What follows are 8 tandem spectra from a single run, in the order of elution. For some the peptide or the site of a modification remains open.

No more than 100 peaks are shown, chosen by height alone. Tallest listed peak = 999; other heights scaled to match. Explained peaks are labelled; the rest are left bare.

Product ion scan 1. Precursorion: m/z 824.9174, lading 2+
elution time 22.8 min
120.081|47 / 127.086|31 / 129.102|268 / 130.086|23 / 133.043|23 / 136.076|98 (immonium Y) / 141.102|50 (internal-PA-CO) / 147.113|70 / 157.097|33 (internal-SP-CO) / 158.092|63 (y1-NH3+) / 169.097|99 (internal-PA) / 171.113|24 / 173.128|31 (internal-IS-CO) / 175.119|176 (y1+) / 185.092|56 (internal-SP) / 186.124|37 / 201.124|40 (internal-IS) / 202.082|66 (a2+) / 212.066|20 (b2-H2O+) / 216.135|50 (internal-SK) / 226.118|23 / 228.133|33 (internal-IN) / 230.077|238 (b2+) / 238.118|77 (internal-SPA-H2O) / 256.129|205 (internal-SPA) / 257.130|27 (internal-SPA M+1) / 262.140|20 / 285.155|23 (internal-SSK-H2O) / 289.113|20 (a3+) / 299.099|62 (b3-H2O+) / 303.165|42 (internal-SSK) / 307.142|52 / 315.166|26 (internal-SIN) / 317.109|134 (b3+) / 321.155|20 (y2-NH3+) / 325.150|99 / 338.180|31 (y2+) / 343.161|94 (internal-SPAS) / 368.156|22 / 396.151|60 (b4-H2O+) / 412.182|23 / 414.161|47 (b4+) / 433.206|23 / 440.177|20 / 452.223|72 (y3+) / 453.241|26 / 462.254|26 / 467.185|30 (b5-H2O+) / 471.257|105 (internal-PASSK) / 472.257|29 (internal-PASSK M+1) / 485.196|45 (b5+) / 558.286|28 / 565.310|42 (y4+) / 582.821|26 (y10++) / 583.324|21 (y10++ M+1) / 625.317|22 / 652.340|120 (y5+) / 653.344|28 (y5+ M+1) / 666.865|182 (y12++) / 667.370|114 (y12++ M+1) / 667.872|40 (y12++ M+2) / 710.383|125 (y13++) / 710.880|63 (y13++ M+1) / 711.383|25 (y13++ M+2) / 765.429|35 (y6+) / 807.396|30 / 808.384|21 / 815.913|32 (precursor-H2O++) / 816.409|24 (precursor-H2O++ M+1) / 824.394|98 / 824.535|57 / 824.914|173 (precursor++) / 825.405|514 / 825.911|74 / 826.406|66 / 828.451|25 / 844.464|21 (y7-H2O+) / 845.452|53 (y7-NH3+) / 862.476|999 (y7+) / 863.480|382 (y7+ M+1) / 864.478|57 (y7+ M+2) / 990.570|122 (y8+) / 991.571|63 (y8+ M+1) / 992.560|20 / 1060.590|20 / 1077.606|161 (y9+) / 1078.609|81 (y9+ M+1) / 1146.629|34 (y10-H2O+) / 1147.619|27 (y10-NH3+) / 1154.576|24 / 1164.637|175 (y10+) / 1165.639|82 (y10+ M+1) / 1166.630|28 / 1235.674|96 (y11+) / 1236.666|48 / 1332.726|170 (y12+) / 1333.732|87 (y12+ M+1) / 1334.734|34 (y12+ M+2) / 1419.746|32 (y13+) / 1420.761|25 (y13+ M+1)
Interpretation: (+57.02)-GDSPASSKPISINYR [0.75]
Neutral mass: 1647.820 Da

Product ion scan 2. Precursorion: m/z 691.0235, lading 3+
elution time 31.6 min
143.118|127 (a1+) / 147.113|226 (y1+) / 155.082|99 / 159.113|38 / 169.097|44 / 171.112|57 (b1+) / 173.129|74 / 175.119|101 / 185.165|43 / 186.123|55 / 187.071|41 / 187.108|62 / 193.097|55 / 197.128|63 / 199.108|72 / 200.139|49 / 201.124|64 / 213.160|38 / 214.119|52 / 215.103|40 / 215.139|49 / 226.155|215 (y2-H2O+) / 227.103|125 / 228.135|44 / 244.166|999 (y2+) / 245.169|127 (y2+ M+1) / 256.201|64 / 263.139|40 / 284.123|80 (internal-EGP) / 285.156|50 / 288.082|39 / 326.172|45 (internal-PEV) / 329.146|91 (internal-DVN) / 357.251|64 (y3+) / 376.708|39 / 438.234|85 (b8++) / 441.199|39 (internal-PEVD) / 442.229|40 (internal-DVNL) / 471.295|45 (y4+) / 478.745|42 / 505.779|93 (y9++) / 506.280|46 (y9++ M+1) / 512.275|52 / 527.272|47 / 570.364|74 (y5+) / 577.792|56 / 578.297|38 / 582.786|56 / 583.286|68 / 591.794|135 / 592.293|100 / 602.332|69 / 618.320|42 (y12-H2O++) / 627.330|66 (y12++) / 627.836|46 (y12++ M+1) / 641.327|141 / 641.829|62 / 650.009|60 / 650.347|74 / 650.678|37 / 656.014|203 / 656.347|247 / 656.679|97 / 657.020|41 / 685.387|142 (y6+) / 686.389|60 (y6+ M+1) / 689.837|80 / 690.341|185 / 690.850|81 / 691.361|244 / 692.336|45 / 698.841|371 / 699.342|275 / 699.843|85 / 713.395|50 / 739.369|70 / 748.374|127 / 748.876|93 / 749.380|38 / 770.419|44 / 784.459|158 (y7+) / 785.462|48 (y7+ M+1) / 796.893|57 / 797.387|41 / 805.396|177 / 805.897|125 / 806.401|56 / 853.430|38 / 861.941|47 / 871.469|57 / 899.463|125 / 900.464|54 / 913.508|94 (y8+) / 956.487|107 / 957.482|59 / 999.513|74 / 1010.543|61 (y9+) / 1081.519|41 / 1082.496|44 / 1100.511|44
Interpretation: (+57.02)-ISMPGFKGEGPEVDVNLPK [0.75]
Neutral mass: 2070.049 Da

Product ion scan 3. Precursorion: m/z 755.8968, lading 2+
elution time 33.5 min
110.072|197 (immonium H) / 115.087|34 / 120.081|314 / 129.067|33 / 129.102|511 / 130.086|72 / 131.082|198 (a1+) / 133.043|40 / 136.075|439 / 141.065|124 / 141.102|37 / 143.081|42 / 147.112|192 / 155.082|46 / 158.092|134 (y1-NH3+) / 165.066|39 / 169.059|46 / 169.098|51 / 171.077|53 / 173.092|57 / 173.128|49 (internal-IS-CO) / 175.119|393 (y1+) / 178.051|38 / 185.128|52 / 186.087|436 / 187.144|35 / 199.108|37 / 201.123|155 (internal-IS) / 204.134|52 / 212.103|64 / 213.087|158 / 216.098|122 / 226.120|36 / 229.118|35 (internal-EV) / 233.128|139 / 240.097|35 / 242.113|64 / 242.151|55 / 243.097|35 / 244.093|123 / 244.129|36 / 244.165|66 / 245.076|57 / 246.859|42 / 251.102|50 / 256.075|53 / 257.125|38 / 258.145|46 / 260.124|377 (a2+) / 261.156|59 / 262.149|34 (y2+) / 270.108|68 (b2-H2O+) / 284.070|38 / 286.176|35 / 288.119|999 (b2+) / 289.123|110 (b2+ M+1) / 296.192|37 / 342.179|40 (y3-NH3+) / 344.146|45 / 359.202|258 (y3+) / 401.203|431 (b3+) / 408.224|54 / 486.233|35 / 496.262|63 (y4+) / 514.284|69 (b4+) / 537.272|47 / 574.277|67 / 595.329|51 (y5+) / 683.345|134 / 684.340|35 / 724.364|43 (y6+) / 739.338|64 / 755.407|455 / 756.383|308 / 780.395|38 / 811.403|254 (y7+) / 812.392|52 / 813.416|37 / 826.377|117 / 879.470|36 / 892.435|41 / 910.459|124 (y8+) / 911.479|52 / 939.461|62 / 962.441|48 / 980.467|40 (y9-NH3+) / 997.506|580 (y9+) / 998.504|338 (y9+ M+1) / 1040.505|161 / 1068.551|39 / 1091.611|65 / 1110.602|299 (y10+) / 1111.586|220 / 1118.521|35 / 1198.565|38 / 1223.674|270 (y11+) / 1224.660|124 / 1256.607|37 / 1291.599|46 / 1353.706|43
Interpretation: (+57.02)-TELISVSEVHPSR [0.70]
Neutral mass: 1509.779 Da

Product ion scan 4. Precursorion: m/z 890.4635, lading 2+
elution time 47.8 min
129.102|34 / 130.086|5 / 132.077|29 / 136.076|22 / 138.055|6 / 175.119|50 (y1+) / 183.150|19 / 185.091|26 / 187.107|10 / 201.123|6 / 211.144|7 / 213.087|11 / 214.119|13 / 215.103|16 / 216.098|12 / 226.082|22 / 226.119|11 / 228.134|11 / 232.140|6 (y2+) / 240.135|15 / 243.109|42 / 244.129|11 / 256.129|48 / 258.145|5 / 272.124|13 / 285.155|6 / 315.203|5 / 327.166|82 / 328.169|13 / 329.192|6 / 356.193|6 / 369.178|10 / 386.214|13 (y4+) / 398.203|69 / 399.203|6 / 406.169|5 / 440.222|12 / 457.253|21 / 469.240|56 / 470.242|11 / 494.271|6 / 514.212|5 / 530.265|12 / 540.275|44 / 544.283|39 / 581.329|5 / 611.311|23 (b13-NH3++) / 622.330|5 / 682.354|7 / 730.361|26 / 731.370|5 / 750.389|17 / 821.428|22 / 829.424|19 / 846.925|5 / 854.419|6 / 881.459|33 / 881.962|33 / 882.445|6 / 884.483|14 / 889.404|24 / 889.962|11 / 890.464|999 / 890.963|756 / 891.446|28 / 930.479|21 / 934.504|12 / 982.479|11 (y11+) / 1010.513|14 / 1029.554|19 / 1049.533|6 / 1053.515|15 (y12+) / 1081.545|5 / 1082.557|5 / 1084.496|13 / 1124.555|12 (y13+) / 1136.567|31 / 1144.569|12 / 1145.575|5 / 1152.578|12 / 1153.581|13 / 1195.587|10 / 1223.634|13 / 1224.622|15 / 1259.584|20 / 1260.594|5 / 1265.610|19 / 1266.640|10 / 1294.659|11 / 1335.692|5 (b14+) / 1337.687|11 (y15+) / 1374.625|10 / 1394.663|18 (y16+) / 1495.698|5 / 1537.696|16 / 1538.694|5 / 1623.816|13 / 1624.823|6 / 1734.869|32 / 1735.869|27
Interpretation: IRNGRGAAGGAEQPGPGGR with an M+2 precursor [0.70] or IRN(+0.98)GRGAAGGAEQPGPGGR with an M+1 precursor [0.10]
Deamidation and a 13C precursor both add about 1 Da.
Neutral mass: 1778.912 Da (M+2 peak)

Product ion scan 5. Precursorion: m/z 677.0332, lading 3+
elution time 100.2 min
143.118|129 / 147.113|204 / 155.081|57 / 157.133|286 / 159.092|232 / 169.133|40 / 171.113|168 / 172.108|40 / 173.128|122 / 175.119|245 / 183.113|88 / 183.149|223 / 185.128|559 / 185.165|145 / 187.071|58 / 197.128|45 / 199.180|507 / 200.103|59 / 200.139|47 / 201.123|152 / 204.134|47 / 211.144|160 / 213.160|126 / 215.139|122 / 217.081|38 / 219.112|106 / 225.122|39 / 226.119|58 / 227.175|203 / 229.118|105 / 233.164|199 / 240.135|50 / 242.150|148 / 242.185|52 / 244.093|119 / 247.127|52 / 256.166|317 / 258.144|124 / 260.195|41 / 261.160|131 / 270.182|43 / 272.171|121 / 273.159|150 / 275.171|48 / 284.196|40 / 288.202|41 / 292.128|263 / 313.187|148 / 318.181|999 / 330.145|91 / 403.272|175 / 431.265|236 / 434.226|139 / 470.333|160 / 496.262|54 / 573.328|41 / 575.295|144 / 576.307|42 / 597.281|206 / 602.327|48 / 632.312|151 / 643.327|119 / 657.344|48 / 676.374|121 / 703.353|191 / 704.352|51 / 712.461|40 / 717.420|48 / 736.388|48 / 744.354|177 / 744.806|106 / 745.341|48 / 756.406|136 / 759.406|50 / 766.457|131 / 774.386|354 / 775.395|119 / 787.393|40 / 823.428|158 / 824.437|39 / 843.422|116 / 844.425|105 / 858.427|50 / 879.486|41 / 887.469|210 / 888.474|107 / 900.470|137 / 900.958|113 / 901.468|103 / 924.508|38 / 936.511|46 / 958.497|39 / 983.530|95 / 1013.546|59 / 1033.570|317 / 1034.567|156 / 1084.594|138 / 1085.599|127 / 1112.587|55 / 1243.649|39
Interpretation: no reliable match
Neutral mass: 2028.078 Da

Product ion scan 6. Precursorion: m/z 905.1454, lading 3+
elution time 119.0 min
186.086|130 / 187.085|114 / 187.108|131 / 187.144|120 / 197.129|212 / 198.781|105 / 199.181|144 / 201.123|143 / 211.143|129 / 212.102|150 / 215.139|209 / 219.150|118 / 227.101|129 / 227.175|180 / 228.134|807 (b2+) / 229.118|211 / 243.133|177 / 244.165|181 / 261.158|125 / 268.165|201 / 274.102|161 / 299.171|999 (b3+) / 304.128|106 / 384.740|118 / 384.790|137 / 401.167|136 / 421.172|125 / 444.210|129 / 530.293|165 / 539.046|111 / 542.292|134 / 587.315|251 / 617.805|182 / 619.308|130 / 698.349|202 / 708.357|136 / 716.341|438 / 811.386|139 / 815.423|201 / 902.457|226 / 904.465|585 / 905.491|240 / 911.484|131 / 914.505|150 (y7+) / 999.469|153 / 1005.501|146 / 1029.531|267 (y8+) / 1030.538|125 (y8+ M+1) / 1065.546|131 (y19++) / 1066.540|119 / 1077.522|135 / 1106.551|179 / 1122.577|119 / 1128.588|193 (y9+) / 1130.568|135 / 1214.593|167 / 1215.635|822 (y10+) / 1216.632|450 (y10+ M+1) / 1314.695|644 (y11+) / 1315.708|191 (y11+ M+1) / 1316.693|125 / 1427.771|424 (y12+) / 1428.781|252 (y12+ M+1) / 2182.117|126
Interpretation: INALTAASEAAC(+57.02)LIVSVDETIK(+57.02)NPR [0.30] or INALTAASEAAC(+57.02)LIVSVDE(+57.02)TIKNPR [0.10]
Same sequence; the site is what is uncertain.
Neutral mass: 2712.414 Da

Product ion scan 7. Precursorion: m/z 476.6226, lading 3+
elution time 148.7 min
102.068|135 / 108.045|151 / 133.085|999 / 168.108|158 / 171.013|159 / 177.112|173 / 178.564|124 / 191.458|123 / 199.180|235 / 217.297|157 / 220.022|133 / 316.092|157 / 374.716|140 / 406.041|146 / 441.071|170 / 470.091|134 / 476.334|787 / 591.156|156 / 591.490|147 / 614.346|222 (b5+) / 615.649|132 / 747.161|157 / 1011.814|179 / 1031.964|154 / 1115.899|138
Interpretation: TRAREVIEALLR with an M+1 precursor [0.45]
Neutral mass: 1426.846 Da (M+1 peak)

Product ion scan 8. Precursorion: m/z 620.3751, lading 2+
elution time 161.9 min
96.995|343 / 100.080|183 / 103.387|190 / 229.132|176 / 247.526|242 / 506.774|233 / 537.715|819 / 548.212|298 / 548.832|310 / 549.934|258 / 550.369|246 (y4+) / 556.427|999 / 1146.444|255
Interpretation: DIILFSFKKK with an M+1 precursor [0.55]
Neutral mass: 1238.736 Da (M+1 peak)

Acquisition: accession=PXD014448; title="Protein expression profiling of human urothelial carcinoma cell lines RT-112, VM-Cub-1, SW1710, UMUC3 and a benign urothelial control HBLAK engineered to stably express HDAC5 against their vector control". The sample was sourced from Homo sapiens. Conditions of this sample: strain: SW1710; material: cultured cells; genotype: empty vector control; health: urothelial carcinoma; medium: DMEM GlutaMAX with 10% fetal calf serum. enzyme=trypsin. The peptide ions were fragmented by HCD; the mass spectrometer was Q Exactive.